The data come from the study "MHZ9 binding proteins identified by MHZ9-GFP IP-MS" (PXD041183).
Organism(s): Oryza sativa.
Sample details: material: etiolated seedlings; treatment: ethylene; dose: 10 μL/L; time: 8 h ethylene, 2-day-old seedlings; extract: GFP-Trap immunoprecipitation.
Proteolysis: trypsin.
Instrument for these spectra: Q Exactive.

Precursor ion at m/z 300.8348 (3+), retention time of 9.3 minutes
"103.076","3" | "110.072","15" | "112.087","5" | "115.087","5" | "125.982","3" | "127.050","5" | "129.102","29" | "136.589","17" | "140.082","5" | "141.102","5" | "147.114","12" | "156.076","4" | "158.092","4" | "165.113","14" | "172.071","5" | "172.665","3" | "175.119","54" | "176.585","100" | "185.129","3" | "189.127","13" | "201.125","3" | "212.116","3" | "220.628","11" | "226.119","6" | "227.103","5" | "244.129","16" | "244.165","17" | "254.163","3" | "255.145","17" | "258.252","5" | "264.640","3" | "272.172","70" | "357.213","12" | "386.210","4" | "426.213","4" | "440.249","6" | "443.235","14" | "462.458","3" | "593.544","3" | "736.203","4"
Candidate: KDITGNPR - firm
Calculated monoisotopic mass: 899.4825 Da; Share of listed intensity explained: 49%; Cleavages seen: 6 of 7; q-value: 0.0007
Assigned peaks:
"103.076","3" (?) | "110.072","15" (?) | "112.087","5" (immonium R-NH3) | "115.087","5" (?) | "125.982","3" (?) | "127.050","5" (?) | "129.102","29" (?) | "136.589","17" (y2++) | "140.082","5" (?) | "141.102","5" (?) | "147.114","12" (?) | "156.076","4" (?) | "158.092","4" (y1-NH3) | "165.113","14" (?) | "172.071","5" (internal GN) | "172.665","3" (?) | "175.119","54" (y1) | "176.585","100" (?) | "185.129","3" (?) | "189.127","13" (?) | "201.125","3" (?) | "212.116","3" (?) | "220.628","11" (b4-H2O++) | "226.119","6" (b2-H2O) | "227.103","5" (b2-NH3) | "244.129","16" (b2) | "244.165","17" (?) | "254.163","3" (y2-H2O) | "255.145","17" (y2-NH3) | "258.252","5" (?) | "264.640","3" (?) | "272.172","70" (y2) | "357.213","12" (b3) | "386.210","4" (y3) | "426.213","4" (y4-NH3) | "440.249","6" (b4-H2O) | "443.235","14" (y4) | "462.458","3" (?) | "593.544","3" (?) | "736.203","4" (?)